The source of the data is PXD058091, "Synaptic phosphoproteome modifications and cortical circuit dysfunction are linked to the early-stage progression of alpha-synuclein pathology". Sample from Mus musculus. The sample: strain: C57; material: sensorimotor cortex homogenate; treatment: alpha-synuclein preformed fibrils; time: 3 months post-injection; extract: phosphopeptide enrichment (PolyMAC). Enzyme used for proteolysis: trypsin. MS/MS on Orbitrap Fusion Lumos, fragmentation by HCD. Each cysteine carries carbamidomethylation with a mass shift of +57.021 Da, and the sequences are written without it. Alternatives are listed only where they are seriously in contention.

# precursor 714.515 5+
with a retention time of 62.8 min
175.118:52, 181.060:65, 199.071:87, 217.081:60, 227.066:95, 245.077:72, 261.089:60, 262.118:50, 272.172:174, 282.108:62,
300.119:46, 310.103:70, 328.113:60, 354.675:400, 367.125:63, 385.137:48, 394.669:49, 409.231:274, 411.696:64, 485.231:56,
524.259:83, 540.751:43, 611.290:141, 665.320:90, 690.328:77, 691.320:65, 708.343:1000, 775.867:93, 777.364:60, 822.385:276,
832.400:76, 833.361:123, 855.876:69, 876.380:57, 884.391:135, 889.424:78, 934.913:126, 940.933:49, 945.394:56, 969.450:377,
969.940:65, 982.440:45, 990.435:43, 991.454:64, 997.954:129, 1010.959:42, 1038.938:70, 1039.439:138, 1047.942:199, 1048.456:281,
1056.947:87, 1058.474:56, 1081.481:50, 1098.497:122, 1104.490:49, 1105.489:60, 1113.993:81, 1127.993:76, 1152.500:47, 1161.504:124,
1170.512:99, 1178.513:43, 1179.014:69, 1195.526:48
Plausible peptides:
- EDTGCNLQHISDRENIDDLNMEFNPSDHPR | 90%
Modifications: only the fixed ones; Molecular formula: C145H222N46O56S2; Calculated mass: 3567.5379 Da; Explained intensity: 62%; Source protein: Cyclin-Y (Ccny, Q8BGU5); Location: 35-64
Assignments:
- 175.12: y1
- 217.08: a2
- 227.07: b2-H2O
- 245.08: b2
- 261.09: internal ME
- 262.12: internal FN
- 272.17: y2
- 282.11: internal PSD-H2O
- 300.12: internal PSD
- 328.11: b3-H2O
- 354.68: y6++
- 385.14: b4-H2O
- 409.23: y3
- 411.70: y7++
- 485.23: y8++
- 524.26: y4
- 540.75: y9-H2O++
- 611.29: y5
- 690.33: y6-H2O
- 691.32: y6-NH3
- 708.34: y6
- 822.39: y7
- 876.38: b15-H2O++
- 969.45: y8
- 990.44: b17-H2O++
- 1047.94: b18-H2O++
- 1056.95: b18++
- 1098.50: y9
- 1104.49: b19-H2O++
- 1161.50: b20-H2O++
- 1170.51: b20++